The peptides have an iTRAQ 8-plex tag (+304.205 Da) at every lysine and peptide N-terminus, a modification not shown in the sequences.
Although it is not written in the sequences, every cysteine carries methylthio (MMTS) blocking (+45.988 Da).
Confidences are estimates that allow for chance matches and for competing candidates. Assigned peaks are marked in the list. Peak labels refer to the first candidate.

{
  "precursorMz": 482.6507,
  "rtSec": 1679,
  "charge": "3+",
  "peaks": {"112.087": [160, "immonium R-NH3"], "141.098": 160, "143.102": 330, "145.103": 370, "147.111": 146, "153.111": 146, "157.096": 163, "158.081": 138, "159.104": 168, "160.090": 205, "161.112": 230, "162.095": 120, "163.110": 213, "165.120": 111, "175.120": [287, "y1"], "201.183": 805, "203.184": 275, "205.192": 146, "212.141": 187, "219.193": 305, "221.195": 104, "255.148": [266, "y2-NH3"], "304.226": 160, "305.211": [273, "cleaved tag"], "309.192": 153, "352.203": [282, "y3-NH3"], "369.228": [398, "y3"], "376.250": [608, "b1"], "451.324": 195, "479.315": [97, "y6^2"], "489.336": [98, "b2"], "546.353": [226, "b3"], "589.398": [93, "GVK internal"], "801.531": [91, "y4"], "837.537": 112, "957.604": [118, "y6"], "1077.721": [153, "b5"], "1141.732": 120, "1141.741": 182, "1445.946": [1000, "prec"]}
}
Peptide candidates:
- AIGVKPPR (very strong)
Formula: C52[13C]14H116N18[15N]2O15 | Calculated mass: 1444.9339 Da | Explained intensity: 44% | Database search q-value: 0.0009 | From protein: Transitional endoplasmic reticulum ATPase (VCP, P55072) | Organism: Homo sapiens | Residues whose order the peaks leave open: none

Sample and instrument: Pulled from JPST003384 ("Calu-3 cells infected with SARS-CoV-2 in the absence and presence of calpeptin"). Origin (species): Homo sapiens. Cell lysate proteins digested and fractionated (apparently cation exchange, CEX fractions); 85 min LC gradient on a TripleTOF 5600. The sample: strain: Calu-3; material: cells. Peptides were produced with trypsin as the protease. MS instrument: TripleTOF 5600.